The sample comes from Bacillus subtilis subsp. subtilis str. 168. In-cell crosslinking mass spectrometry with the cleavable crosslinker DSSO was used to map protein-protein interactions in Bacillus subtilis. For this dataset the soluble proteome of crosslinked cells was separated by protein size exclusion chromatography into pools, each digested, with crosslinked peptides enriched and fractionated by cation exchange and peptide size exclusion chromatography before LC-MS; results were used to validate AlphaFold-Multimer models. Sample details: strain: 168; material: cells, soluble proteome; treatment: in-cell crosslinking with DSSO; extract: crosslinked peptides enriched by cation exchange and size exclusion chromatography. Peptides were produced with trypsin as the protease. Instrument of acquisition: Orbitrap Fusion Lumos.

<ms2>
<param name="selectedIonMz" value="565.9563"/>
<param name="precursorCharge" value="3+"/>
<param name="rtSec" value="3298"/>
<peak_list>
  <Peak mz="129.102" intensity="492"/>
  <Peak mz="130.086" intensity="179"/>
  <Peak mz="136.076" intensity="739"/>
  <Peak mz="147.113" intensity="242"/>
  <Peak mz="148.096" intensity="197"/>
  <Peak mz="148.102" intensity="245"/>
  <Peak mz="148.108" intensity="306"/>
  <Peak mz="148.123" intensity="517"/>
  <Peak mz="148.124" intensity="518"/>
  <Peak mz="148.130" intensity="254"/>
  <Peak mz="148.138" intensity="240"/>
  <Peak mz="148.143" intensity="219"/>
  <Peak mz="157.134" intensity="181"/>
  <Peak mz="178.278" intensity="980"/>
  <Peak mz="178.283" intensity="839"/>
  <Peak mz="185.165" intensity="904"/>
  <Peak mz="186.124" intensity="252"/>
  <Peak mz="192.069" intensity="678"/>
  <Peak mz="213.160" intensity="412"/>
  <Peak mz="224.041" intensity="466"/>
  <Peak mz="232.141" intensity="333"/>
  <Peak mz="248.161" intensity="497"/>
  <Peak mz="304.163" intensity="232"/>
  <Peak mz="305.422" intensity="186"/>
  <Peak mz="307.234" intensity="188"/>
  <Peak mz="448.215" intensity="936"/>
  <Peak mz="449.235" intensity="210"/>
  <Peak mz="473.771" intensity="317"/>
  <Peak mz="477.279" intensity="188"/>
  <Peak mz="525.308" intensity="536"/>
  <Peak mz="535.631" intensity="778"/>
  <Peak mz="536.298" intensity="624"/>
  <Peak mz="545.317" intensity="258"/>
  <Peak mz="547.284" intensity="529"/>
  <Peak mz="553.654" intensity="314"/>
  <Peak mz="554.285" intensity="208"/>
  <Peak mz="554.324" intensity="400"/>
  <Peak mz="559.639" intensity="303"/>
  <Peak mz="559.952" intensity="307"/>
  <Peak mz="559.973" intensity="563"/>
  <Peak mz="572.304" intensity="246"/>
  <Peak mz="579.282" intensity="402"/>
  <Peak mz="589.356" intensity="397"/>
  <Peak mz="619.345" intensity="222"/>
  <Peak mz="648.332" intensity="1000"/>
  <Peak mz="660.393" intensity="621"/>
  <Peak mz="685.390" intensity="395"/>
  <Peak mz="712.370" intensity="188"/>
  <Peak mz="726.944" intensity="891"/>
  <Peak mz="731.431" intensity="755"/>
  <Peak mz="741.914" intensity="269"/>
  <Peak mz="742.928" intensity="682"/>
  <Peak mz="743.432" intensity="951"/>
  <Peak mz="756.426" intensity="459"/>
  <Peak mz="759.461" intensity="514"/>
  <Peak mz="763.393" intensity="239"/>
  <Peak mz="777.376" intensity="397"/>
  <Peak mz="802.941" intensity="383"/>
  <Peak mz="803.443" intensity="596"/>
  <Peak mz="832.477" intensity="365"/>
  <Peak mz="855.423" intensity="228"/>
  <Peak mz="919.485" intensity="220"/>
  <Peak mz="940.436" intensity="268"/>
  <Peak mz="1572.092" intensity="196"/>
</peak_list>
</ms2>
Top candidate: DKGVTAIAYETVSEGR
Match probability: 99%
Mods: none
Calculated monoisotopic mass: 1694.8475 Da
Share of listed intensity explained: 21%
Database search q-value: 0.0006
Protein match: Alanine dehydrogenase (ald, Q08352)
Residues: 108-123
Neutral mass: 1694.847 Da
Annotation: 232.141 y2 +GR, 448.215 y4 +SE, 547.284 y5 +V, 648.332 y6 +T, 777.376 y7 +E, 940.436 y8 +Y, 572.304 b6, 685.390 b7 +I, 756.426 b8 +A, 919.485 b9 +Y, 559.952 p-H2O^3, 136.076 imm. Y